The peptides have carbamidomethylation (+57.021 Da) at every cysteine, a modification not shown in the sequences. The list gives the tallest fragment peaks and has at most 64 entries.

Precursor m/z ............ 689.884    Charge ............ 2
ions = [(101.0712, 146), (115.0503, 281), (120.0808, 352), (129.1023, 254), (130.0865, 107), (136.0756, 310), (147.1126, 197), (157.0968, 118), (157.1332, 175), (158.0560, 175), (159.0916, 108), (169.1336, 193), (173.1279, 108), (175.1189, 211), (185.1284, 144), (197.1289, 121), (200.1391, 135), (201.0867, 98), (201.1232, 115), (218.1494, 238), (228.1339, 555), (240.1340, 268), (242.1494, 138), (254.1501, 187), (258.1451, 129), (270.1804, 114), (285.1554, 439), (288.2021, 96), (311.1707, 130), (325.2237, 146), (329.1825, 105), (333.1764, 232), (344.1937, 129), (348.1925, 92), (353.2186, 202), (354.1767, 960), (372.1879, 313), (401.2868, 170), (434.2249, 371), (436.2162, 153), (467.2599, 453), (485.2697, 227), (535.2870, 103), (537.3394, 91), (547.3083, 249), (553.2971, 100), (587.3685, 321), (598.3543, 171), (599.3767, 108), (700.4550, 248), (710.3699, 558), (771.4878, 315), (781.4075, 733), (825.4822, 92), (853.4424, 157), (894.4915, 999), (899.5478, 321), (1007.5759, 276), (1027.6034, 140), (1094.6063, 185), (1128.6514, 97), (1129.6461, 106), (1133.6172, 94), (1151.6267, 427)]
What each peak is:
  115.0503 b_1
  129.1023 y_1-H2O
  130.0865 y_1-NH3
  136.0756 imm(Y)
  147.1126 y_1
  157.1332 internal LA-CO
  185.1284 internal LA
  200.1391 a_2
  201.1232 y_2-NH3
  218.1494 y_2
  228.1339 b_2
  240.1340 internal LGS-H2O
  258.1451 internal LGS
  285.1554 b_3
  333.1764 y_3
  344.1937 a_4
  348.1925 internal LAY
  354.1767 b_4-H2O
  372.1879 b_4
  434.2249 y_4
  467.2599 b_5-H2O
  485.2697 b_5
  547.3083 y_5
  598.3543 b_6
  710.3699 y_6
  781.4075 y_7
  894.4915 y_8
  1007.5759 y_9
  1094.6063 y_10
  1133.6172 y_11-H2O
  1151.6267 y_11
Sequence: [Carbamyl]-ALGSILAYLTDAK
Probability correct: 0.99
Matched intensity: 65%
From protein: Paladin (PALD1, Q9ULE6)
Taxon: Homo sapiens

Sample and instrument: Sample organism: Homo sapiens. Conditions of this sample: material: cell line; strain: KURAMOCHI. Proteins were subjected to digestion with trypsin. Ions fragmented via HCD.